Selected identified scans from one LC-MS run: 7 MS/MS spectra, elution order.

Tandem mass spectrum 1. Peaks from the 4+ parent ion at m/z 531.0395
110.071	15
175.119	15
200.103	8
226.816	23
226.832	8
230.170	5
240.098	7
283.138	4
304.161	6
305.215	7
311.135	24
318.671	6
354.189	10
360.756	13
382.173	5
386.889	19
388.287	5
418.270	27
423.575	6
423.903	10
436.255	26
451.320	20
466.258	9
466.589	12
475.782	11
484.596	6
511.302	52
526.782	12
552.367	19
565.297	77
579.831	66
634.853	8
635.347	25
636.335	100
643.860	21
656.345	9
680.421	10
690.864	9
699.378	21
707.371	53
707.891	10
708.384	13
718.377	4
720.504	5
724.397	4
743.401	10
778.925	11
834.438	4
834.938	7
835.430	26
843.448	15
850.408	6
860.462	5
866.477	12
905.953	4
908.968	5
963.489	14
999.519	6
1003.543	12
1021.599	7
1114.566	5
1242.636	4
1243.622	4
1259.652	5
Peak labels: 110.071 Imm-H; 175.119 y1; 200.103 AQ internal; 305.215 intact tag; 360.756 y3(2+); 386.889 y7(3+); 418.270 y4(2+); 436.255 b1; 475.782 y5(2+); 511.302 y6(2+); 526.782 precursor-NH3(4+); 565.297 b2; 579.831 y7(2+); 634.853 y8-H2O(2+); 635.347 y8-NH3(2+); 636.335 b3; 643.860 y8(2+); 699.378 y9-NH3(2+); 707.371 b4; 707.891 y9(2+); 720.504 y3; 743.401 y10(2+); 778.925 y11(2+); 834.438 y12-H2O(2+); 834.938 y12-NH3(2+); 835.430 b5; 843.448 y12(2+); 908.968 b11-NH3(2+); 963.489 b6; 1021.599 y6
Matches:
#1 [TMTpro]-MEAAQQHADDK[TMTpro]IR (99%)
Modified residues: a TMTpro tag on the N-terminus and a TMTpro tag on K11 | Calculated mass: 2120.1294 Da | Intensity explained: 70% | Backbone bonds with an ion: 11 of 12 | Precursor neutral mass: 2120.129 Da

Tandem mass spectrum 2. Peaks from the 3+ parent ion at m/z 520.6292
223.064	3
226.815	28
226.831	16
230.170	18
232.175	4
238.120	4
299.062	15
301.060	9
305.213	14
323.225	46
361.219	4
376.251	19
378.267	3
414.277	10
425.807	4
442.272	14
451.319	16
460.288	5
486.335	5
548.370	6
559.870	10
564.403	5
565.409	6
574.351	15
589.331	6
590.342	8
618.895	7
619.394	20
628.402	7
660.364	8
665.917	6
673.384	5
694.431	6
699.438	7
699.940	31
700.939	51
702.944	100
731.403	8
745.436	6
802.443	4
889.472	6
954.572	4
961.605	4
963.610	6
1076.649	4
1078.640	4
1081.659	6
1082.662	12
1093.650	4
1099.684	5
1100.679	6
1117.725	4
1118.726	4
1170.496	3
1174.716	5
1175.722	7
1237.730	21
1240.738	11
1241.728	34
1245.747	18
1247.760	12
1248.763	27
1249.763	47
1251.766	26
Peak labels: 305.213 intact tag; 361.219 y3; 376.251 b1; 442.272 y4-H2O; 460.288 y4; 574.351 b3; 589.331 y5; 660.364 y6; 731.403 y7; 802.443 y8; 889.472 y9
Matches:
#1 [TMTpro]-APTPSAAAEVVSR (90%)
Modified residues: a TMTpro tag on the N-terminus | Calculated mass: 1558.8640 Da | Intensity explained: 12% | Backbone bonds with an ion: 9 of 12 | Precursor neutral mass: 1558.866 Da

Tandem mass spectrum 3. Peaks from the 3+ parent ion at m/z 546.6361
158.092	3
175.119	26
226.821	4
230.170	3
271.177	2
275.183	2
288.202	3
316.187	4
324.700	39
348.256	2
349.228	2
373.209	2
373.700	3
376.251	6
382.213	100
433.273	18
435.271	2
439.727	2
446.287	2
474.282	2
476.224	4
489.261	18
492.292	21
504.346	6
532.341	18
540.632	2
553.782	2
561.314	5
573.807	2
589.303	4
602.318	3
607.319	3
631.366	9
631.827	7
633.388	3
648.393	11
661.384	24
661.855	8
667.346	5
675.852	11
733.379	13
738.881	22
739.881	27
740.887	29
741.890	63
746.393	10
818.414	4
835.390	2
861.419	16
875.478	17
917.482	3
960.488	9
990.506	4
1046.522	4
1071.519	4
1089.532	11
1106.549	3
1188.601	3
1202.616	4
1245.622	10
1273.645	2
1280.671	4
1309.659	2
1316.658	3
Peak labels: 158.092 y1-NH3; 175.119 y1; 271.177 y2-NH3; 288.202 y2; 316.187 y5-NH3(2+); 324.700 y5(2+); 348.256 a1; 373.209 y6-H2O(2+); 373.700 y6-NH3(2+); 376.251 b1; 382.213 y6(2+); 433.273 b2; 435.271 y3; 439.727 y7(2+); 474.282 y4-H2O; 476.224 DRGF internal; 489.261 y8(2+); 492.292 y4; 504.346 a3; 532.341 b3; 540.632 precursor-H2O(3+); 553.782 y9(2+); 573.807 b8(2+); 602.318 b9(2+); 631.366 y5-NH3; 631.827 y11(2+); 633.388 a4; 648.393 y5; 661.384 b4; 675.852 b10(2+); 746.393 y6-NH3; 861.419 y7-NH3; 875.478 b6; 960.488 y8-NH3; 990.506 b7; 1089.532 y9-NH3; 1106.549 y9; 1188.601 y10-NH3; 1245.622 y11-NH3
Matches:
#1 [TMTpro]-AGVEVDDRGFIR (99%)
Modified residues: a TMTpro tag on the N-terminus | Calculated mass: 1636.8858 Da | Intensity explained: 66% | Backbone bonds with an ion: 11 of 11 | Precursor neutral mass: 1636.886 Da

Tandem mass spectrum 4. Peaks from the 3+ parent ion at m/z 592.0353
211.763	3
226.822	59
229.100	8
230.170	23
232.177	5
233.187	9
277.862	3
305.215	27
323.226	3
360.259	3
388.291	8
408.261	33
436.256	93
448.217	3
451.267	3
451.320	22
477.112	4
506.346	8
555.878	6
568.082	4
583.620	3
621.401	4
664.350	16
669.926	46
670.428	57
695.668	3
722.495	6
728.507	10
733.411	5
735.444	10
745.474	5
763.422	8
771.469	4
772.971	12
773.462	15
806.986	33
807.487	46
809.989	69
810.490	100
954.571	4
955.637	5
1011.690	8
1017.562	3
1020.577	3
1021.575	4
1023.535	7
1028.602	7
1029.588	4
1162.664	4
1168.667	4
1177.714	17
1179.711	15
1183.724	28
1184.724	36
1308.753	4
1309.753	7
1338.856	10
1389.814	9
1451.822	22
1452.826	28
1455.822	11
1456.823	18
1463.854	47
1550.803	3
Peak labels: 305.215 intact tag; 408.261 a1; 436.256 b1; 451.320 y1; 506.346 y3(2+); 555.878 y4(2+); 621.401 y5(2+); 664.350 b3; 669.926 y6(2+); 670.428 y6(2+) 13C; 763.422 b4; 1011.690 y3; 1338.856 y6
Matches:
#1 [TMTpro]-MPMVQK[TMTpro]K[TMTpro] (98%)
Modified residues: a TMTpro tag on the N-terminus, a TMTpro tag on K6 and a TMTpro tag on K7 | Calculated mass: 1773.0827 Da | Intensity explained: 31% | Backbone bonds with an ion: 5 of 6 | Precursor neutral mass: 1773.084 Da

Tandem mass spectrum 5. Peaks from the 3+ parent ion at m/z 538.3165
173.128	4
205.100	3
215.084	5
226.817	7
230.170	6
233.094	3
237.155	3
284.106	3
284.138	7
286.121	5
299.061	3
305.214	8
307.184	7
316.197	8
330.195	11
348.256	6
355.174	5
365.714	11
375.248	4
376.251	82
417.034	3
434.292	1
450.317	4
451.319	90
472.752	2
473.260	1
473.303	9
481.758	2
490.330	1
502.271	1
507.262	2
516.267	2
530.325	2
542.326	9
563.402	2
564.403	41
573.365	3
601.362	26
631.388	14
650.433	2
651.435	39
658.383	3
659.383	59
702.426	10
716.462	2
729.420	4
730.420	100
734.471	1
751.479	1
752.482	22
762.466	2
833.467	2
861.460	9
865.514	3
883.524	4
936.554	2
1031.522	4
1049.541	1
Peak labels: 205.100 MT-CO internal; 215.084 MT-H2O internal; 233.094 MT internal; 284.138 PW internal; 305.214 intact tag; 348.256 a1; 355.174 PWA internal; 376.251 b1; 434.292 y1-NH3; 451.319 y1; 473.303 b2; 564.403 y2; 631.388 a3; 651.435 y3; 659.383 b3; 702.426 a4; 730.420 b4; 734.471 y4-H2O; 752.482 y4; 833.467 a5; 861.460 b5; 865.514 y5-H2O; 883.524 y5; 936.554 y6-H2O; 1031.522 b7-H2O; 1049.541 b7
Matches:
#1 [TMTpro]-APWAMTSLK[TMTpro] (99%)
Modified residues: a TMTpro tag on the N-terminus and a TMTpro tag on K9 | Calculated mass: 1611.9304 Da | Intensity explained: 78% | Backbone bonds with an ion: 8 of 8 | Precursor neutral mass: 1611.928 Da

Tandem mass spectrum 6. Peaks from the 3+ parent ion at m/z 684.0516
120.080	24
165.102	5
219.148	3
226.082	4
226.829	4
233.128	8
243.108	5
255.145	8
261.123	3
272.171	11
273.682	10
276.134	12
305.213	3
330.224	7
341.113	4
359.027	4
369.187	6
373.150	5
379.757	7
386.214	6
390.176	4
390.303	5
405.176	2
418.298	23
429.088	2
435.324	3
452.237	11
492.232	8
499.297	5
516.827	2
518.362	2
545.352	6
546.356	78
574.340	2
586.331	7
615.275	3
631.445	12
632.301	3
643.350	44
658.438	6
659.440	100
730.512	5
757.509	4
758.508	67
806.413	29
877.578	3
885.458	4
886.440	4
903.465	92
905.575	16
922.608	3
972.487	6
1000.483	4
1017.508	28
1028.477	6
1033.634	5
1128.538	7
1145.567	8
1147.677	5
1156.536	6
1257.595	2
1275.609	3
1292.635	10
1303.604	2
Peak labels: 120.080 Imm-F; 233.128 PY-CO internal; 243.108 QN internal; 255.145 y2-NH3; 261.123 PY internal; 272.171 y2; 276.134 FQ internal; 305.213 intact tag; 369.187 y3-NH3; 386.214 y3; 390.176 FQN internal; 390.303 a1; 405.176 PYGS internal; 418.298 b1; 452.237 y8(2+); 499.297 y4; 518.362 a2; 546.356 b2; 586.331 y5; 631.445 a3; 632.301 PYGSLN internal; 643.350 y6; 659.440 b3; 730.512 a4; 758.508 b4; 806.413 y7; 877.578 a5; 885.458 y8-H2O; 886.440 y8-NH3; 903.465 y8; 905.575 b5; 1000.483 y9-NH3; 1017.508 y9; 1033.634 b6; 1128.538 y10-NH3; 1145.567 y10; 1147.677 b7; 1275.609 y11-NH3; 1292.635 y11
Matches:
#1 [TMTpro]-IQIVFQNPYGSLNPR (99%)
Modified residues: a TMTpro tag on the N-terminus | Calculated mass: 2049.1332 Da | Intensity explained: 86% | Backbone bonds with an ion: 13 of 14 | Precursor neutral mass: 2049.133 Da

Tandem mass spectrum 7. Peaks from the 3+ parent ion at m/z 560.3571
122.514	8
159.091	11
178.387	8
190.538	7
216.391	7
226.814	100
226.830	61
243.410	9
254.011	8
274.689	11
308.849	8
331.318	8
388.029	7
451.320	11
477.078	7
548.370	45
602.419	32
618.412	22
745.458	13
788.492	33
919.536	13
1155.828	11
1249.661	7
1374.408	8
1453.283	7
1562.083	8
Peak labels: 159.091 Imm-W; 274.689 y2(2+); 451.320 y1; 548.370 y2; 602.419 b3; 788.492 b4; 919.536 b5
Matches:
#1 [TMTpro]-AILWMIVPK[TMTpro] (99%)
Modified residues: a TMTpro tag on the N-terminus and a TMTpro tag on K9 | Calculated mass: 1678.0501 Da | Intensity explained: 33% | Backbone bonds with an ion: 5 of 8 | Precursor neutral mass: 1678.049 Da

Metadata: The proteins underwent trypsin digestion. The data come from Orbitrap Fusion Lumos.